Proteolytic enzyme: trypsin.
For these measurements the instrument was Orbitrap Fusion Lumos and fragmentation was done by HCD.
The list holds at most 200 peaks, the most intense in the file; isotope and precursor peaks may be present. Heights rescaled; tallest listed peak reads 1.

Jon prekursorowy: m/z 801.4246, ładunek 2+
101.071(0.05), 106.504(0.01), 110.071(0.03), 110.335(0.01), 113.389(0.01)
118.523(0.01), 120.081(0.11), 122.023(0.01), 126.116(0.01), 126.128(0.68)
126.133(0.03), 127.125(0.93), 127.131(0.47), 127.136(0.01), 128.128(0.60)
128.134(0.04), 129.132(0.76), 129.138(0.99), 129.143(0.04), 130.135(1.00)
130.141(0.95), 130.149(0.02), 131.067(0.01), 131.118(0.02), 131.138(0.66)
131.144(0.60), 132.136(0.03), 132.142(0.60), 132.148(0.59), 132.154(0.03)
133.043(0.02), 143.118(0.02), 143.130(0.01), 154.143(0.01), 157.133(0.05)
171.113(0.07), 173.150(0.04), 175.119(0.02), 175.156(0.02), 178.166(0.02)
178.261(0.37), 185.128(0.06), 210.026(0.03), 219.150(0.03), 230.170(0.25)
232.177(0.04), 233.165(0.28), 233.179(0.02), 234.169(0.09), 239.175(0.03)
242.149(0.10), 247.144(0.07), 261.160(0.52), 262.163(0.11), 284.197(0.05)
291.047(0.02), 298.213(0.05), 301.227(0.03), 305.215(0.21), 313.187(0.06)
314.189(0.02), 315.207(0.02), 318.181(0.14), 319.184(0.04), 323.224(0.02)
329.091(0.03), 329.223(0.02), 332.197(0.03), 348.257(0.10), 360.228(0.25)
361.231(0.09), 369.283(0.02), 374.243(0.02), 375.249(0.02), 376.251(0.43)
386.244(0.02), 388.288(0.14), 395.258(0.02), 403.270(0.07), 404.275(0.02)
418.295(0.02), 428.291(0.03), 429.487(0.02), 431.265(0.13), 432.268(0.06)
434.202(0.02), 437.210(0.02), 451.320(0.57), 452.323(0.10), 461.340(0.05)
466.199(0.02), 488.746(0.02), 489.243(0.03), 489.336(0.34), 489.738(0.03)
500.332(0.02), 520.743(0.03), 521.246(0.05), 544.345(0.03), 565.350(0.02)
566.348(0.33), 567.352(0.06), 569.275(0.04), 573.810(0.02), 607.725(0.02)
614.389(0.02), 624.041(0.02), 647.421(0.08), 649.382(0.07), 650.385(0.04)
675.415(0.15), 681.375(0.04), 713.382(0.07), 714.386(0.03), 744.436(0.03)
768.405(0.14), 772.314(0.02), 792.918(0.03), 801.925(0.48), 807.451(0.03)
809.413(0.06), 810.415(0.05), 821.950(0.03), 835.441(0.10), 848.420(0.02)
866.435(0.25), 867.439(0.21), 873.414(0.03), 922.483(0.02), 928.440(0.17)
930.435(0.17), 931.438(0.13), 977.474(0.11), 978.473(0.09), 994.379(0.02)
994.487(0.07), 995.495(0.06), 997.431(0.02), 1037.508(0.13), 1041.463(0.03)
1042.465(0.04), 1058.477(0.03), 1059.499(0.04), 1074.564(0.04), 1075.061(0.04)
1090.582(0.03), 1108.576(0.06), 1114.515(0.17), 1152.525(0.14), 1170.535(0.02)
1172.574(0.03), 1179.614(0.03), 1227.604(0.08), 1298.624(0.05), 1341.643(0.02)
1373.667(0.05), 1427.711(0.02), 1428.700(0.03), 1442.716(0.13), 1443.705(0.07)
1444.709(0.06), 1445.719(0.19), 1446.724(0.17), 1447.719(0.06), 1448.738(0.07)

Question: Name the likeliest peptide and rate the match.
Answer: LFVALQGC(cam)M(ox)DK(tmtpro) - 0.99

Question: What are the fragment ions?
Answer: 101.071 -> Q immonium | 120.081 -> F immonium | 126.116 -> tag reporter | 126.128 -> tag reporter | 126.133 -> tag reporter | 127.125 -> tag reporter | 127.131 -> tag reporter | 127.136 -> tag reporter | 128.128 -> tag reporter | 128.134 -> tag reporter | 129.132 -> tag reporter | 129.138 -> tag reporter | 129.143 -> tag reporter | 130.135 -> tag reporter | 130.141 -> tag reporter | 131.138 -> tag reporter | 131.144 -> tag reporter | 132.136 -> tag reporter | 132.142 -> tag reporter | 132.148 -> tag reporter | 132.154 -> tag reporter | 133.043 -> C(cam) immonium | 233.165 -> a2+ | 234.169 -> a2+ iso1 | 261.160 -> b2+ | 262.163 -> b2+ iso1 | 284.197 -> internal VAL | 305.215 -> tag ion | 313.187 -> internal ALQ | 314.189 -> internal ALQ iso1 | 318.181 -> internal FVA | 319.184 -> internal FVA iso1 | 360.228 -> b3+ | 361.231 -> b3+ iso1 | 403.270 -> a4+ | 404.275 -> a4+ iso1 | 431.265 -> b4+ | 432.268 -> b4+ iso1 | 451.320 -> y1+ | 452.323 -> y1+ iso1 | 520.743 -> y6-H2O++ | 544.345 -> b5+ | 566.348 -> y2+ | 567.352 -> y2+ iso1 | 649.382 -> y3-CH4SO+ | 650.385 -> y3-CH4SO+ iso1 | 713.382 -> y3+ | 714.386 -> y3+ iso1 | 809.413 -> y4-CH4SO+ | 810.415 -> y4-CH4SO+ iso1 | 866.435 -> y5-CH4SO+ | 867.439 -> y5-CH4SO+ iso1 | 873.414 -> y4+ | 930.435 -> y5+ | 931.438 -> y5+ iso1 | 1041.463 -> y6-NH3+ | 1042.465 -> y6-NH3+ iso1

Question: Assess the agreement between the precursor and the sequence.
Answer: m/z (calc) = 801.4212; error = +4.3 ppm.